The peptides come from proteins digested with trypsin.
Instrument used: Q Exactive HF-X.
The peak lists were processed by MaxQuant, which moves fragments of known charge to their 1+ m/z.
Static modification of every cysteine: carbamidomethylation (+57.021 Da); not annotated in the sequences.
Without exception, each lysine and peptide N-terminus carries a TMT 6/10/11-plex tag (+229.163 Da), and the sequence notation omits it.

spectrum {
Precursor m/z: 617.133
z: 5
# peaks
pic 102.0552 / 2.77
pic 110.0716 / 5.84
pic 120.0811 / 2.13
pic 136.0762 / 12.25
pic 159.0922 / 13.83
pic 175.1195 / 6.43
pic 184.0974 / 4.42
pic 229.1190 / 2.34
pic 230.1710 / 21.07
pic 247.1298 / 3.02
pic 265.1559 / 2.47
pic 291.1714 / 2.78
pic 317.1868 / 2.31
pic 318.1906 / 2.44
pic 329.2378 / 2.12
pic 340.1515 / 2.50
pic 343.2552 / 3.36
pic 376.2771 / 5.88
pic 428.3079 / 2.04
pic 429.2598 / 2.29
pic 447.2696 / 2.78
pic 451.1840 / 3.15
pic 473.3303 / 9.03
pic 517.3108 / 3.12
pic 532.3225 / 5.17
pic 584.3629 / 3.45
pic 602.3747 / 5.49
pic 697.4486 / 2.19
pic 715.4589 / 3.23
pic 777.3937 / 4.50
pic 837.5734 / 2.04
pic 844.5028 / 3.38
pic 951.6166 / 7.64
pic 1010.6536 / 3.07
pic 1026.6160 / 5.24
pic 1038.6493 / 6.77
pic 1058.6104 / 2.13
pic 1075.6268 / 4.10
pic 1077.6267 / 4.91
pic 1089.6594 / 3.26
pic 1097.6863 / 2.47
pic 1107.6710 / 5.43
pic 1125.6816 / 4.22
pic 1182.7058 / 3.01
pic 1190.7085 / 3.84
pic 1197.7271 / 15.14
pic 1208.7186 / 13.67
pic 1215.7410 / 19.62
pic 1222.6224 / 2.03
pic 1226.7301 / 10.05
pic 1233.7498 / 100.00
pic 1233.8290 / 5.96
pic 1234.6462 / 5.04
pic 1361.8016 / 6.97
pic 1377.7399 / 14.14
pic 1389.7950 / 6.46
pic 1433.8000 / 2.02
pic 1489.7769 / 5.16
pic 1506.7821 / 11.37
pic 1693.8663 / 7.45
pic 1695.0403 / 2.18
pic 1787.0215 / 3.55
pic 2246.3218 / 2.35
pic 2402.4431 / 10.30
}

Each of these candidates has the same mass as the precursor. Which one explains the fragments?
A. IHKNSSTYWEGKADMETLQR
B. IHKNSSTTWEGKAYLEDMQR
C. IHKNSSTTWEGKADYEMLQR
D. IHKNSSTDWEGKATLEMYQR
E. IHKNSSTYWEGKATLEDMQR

Best fit: A
Matched b and y ion counts: 12 for A, 7 for B, 7 for C, 7 for D and 10 for E.

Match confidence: very strong, 99%
Fragment assignments: 102.0552 is imm. E, 110.0716 is imm. H, 136.0762 is imm. Y, 159.0922 is imm. W, 175.1195 is y(1), 230.1710 is intact tag, 343.2552 is b(1), 517.3108 is y(4), 777.3937 is y(6), 837.5734 is b(3), 951.6166 is b(4), 1010.6536 is a(5), 1038.6493 is b(5), 1097.6863 is a(6), 1107.6710 is b(6)-H2O, 1125.6816 is b(6), 1208.7186 is b(7)-H2O, 1226.7301 is b(7), 1361.8016 is a(8), 1377.7399 is y(10), 1389.7950 is b(8), 1506.7821 is y(11)